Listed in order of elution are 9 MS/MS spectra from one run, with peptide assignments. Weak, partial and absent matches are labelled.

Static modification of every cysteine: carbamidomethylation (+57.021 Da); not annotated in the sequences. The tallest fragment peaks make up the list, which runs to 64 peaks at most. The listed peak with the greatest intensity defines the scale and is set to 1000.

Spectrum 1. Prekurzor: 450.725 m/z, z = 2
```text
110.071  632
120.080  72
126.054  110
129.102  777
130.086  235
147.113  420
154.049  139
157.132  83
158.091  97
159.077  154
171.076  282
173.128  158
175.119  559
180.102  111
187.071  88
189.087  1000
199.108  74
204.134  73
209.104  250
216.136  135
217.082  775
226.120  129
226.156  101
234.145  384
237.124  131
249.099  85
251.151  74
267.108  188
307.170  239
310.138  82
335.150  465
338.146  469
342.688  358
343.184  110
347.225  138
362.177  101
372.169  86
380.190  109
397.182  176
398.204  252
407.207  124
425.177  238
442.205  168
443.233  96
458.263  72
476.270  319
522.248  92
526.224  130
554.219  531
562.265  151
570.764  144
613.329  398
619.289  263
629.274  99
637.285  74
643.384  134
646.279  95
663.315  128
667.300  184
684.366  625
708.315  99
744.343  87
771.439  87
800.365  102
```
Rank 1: RWDGGGPR
Reliability: 80%
Runners-up: -
Peak identities:
- 158.091: y1-NH3
- 175.119: y1
- 343.184: b2
- 442.205: p-NH3++
- 443.233: y5
- 629.274: b6
- 708.315: b7-H2O
- 744.343: y7

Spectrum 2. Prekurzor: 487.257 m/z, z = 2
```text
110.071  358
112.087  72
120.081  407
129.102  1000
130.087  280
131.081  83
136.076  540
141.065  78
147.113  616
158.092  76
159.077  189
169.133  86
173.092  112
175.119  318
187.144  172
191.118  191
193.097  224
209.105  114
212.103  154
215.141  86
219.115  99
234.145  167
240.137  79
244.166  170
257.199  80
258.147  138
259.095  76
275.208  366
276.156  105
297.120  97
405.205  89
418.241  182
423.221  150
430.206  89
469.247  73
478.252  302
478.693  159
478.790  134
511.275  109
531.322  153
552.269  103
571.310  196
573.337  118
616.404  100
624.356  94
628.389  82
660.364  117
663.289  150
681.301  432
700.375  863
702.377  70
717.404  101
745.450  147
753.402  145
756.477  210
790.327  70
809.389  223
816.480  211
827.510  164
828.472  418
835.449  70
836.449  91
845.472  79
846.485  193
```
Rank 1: QGQELTAAR
Reliability: 90%
Runners-up: -
Calculated mass: 972.4989 Da | Explained intensity: 12%
Peak identities:
- 112.087: R-NH3 immonium
- 158.092: a2
- 175.119: y1
- 297.120: b3-NH3
- 418.241: y4
- 423.221: y8++
- 478.252: p-H2O++
- 531.322: y5
- 660.364: y6

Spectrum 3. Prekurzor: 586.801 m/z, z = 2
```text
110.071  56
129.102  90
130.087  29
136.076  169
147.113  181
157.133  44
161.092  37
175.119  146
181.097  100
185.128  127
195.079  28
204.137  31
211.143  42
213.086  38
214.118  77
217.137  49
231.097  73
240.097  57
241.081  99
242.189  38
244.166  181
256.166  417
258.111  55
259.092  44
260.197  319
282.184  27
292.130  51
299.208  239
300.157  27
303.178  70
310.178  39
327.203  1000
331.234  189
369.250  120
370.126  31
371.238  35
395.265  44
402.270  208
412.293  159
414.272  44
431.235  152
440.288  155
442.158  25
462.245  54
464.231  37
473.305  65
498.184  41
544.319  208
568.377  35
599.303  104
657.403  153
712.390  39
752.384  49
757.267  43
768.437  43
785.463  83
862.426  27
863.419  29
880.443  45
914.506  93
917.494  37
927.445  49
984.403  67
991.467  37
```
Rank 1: EEEQLLQQR
Reliability: 99%
Runners-up: -
Calculated mass: 1171.5833 Da | Explained intensity: 19%
Peak identities:
- 175.119: y1
- 231.097: a2
- 241.081: b2-H2O
- 259.092: b2
- 303.178: y2
- 370.126: b3-H2O
- 431.235: y3
- 498.184: b4-H2O
- 544.319: y4
- 657.403: y5
- 768.437: y6-NH3
- 785.463: y6
- 914.506: y7

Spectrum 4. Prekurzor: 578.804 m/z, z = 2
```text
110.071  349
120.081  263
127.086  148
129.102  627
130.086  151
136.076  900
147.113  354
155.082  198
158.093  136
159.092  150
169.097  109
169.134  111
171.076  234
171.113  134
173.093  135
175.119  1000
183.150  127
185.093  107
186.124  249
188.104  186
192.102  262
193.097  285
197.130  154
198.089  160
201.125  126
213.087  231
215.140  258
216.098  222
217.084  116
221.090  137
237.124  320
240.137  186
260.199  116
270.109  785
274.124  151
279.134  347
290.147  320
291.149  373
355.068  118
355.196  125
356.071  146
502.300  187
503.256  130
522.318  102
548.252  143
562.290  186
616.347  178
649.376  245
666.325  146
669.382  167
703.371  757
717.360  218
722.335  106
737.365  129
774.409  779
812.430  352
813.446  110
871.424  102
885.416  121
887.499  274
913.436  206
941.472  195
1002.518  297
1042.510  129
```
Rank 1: GPDLASLQAER
Reliability: 99%
Runners-up: -
Calculated mass: 1155.5884 Da | Explained intensity: 29%
Peak identities:
- 127.086: a2
- 155.082: b2
- 158.093: y1-NH3
- 175.119: y1
- 270.109: b3
- 503.256: y4
- 616.347: y5
- 703.371: y6
- 774.409: y7
- 887.499: y8
- 1002.518: y9

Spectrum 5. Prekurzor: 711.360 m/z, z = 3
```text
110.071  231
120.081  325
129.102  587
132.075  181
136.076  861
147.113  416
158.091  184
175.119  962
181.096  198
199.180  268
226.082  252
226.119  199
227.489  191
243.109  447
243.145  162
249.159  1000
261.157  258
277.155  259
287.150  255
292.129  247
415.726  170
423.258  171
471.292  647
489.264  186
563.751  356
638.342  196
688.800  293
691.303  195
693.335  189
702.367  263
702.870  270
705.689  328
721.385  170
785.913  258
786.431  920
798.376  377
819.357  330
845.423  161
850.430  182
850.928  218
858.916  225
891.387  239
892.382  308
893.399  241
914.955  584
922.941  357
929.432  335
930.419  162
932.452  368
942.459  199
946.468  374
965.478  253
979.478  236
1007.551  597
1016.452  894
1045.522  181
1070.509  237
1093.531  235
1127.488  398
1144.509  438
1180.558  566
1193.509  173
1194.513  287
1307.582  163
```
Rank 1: FREEEQLLQEREEQLR
Reliability: 99%
Runners-up: -
Calculated mass: 2131.0658 Da | Explained intensity: 28%
Peak identities:
- 120.081: F immonium
- 158.091: y1-NH3
- 175.119: y1
- 287.150: b2-NH3
- 415.726: y6++
- 691.303: b5
- 705.689: p-NH3+++
- 721.385: y11++
- 785.913: y12++
- 819.357: b6
- 850.430: y13++
- 850.928: y13++ isotope
- 858.916: b13++
- 914.955: y14++
- 922.941: b14++
- 932.452: b7
- 942.459: y7-NH3
- 979.478: b15++
- 1045.522: b8
- 1070.509: y8-NH3
Probably co-isolated: NQSFCPTVNLDK (2+), giving y1 147.113, b2 243.109, y4 489.264, y7 786.431, y8 946.468, y9 1093.531, y10 1180.558

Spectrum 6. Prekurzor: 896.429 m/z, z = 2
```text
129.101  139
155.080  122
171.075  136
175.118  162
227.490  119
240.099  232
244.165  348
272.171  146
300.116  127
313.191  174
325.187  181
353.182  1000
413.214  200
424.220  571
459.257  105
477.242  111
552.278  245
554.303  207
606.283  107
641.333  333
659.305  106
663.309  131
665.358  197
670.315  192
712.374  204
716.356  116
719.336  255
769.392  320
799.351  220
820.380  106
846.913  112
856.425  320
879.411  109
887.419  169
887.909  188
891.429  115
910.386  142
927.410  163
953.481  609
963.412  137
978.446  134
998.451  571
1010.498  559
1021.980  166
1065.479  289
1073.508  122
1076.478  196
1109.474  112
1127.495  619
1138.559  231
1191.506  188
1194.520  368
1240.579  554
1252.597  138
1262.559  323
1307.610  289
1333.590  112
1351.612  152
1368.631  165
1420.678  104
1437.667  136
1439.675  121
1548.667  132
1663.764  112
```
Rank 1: KSNSLADLEDMETNPK
Reliability: 99%
Runners-up: -
Calculated mass: 1790.8356 Da | Explained intensity: 18%
Peak identities:
- 129.101: y1-H2O
- 244.165: y2
- 459.257: y4
- 716.356: b7
- 719.336: y6
- 887.419: p-H2O++
- 887.909: p-NH3++
- 963.412: y8
- 1073.508: b10
- 1076.478: y9
- 1191.506: y10
- 1262.559: y11
- 1333.590: b12
- 1548.667: b14
- 1663.764: y15

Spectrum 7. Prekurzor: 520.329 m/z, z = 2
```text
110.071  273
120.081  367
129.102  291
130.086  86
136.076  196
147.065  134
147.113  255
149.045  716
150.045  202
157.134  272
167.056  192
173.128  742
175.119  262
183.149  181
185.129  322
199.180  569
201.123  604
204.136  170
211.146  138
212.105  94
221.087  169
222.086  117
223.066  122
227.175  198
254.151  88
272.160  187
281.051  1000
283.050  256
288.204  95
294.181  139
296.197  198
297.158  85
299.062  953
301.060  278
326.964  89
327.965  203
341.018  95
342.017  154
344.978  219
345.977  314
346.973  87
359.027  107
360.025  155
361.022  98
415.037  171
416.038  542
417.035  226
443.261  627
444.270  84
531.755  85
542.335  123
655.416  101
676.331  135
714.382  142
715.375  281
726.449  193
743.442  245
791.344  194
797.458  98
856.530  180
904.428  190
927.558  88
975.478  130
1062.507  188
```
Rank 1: LSLALVPAQK
Reliability: 99%
Runners-up: -
Calculated mass: 1038.6437 Da | Explained intensity: 21%
Peak identities:
- 129.102: y1-H2O
- 130.086: y1-NH3
- 147.113: y1
- 173.128: a2
- 201.123: b2
- 296.197: b3-H2O
- 443.261: y4
- 542.335: y5
- 655.416: y6
- 726.449: y7

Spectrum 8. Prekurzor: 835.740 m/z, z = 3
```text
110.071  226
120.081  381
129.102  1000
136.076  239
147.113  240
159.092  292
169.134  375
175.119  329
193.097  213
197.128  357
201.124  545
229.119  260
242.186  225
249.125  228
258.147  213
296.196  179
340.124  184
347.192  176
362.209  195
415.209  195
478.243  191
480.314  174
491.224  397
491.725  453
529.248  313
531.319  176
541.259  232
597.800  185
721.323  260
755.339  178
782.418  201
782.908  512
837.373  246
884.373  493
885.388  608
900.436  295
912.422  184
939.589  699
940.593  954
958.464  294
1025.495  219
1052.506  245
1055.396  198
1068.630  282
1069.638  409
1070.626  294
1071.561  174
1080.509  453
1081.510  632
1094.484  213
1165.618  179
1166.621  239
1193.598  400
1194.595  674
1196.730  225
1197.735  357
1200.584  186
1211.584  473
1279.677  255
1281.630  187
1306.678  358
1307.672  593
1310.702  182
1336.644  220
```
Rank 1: EVFGSSVPTSWQEISLEDVHMK
Reliability: 90%
Runners-up: -
Calculated mass: 2504.1893 Da | Explained intensity: 20%
Peak identities:
- 110.071: H immonium
- 120.081: F immonium
- 129.102: y1-H2O
- 147.113: y1
- 159.092: W immonium
- 201.124: a2
- 229.119: b2
- 415.209: y3
- 900.436: y15++
- 958.464: y8
- 1071.561: y9
- 1200.584: y10

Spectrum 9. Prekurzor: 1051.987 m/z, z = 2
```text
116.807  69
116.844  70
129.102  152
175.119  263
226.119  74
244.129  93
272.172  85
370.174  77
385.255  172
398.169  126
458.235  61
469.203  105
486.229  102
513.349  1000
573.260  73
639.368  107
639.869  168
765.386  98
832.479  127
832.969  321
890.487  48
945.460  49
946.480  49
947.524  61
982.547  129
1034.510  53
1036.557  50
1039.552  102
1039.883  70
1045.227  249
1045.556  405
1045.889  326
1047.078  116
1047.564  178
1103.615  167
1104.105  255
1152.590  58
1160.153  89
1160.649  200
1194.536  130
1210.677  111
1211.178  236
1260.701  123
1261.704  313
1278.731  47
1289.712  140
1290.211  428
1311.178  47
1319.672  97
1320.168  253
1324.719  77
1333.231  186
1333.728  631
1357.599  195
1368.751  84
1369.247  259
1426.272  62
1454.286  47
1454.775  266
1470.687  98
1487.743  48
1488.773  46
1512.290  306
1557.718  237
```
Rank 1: SSSGNISLYCCNLFDLPR
Reliability: 90%
Runners-up: -
Calculated mass: 2101.9561 Da | Explained intensity: 12%
Peak identities:
- 175.119: y1
- 272.172: y2
- 385.255: y3
- 1034.510: y8
- 1194.536: y9
- 1357.599: y10
- 1470.687: y11
- 1557.718: y12

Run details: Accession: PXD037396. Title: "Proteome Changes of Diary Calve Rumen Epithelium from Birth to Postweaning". Species sampled: Bos taurus. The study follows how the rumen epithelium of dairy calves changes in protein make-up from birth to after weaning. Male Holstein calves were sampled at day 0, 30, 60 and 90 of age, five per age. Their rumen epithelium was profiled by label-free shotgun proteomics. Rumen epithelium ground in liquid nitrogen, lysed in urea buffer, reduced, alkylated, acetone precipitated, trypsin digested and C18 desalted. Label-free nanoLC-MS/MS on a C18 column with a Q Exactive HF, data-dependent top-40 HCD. Cleavage enzyme: trypsin. MS instrument: Q Exactive HF | fragmentation: HCD.